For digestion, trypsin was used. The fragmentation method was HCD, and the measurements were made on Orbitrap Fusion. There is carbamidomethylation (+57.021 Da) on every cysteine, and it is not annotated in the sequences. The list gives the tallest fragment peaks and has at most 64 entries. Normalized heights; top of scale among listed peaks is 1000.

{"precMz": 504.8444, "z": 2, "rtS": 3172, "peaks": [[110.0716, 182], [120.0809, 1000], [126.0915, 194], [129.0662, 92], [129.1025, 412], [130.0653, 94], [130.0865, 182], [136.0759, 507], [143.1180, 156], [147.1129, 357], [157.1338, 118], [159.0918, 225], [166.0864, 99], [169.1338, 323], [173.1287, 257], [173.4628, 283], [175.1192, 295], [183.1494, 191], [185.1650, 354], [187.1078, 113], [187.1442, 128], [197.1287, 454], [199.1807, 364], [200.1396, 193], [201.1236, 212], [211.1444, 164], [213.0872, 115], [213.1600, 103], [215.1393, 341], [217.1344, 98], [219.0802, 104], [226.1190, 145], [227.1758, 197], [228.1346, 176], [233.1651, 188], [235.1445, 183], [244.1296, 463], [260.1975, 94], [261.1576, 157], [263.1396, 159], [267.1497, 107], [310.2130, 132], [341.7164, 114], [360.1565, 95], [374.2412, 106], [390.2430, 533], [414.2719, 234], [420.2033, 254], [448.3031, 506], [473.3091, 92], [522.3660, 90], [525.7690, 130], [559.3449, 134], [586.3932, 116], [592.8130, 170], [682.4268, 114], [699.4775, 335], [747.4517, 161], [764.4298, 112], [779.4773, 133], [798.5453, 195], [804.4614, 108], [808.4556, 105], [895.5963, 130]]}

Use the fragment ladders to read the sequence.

Precursor m/z = 504.8444, charge = 2+, neutral mass = 1007.674 Da.

y series, C-terminal residue first, counted from water plus a proton (19.018):
y1 147.1129: +128.0951 = K
y2 261.1576: +114.0447 = N
y3 374.2412: +113.0836 = L/I
y4 473.3091: +99.0679 = V
y5 586.3932: +113.0841 = L/I
y6 699.4775: +113.0843 = L/I
y7 798.5453: +99.0678 = V
y8 895.5963: +97.0510 = P
Remainder from the last y ion to MH+: 113.09 = L/I

b ions in order from the N-terminus, measured from a proton (1.007):
b2 211.1444: +210.1371 = a gap that could be L/I + P
b3 310.2130: +99.0686 = V

This spectrum was matched to IPVLLVINK, which has a computed mass of 1007.674 Da. The steps do not tell L from I, so the letters chosen there are not shown by the ladders.

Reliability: secure
Fragment ions:
147.1129,y1+
261.1576,y2+
374.2412,y3+
473.3091,y4+
586.3932,y5+
699.4775,y6+
798.5453,y7+
895.5963,y8+
448.3031,y8++
211.1444,b2+
310.2130,b3+
129.1025,y1-H2O+
130.0865,y1-NH3+
244.1296,y2-NH3+
183.1494,a2+
522.3660,internal-PVLLV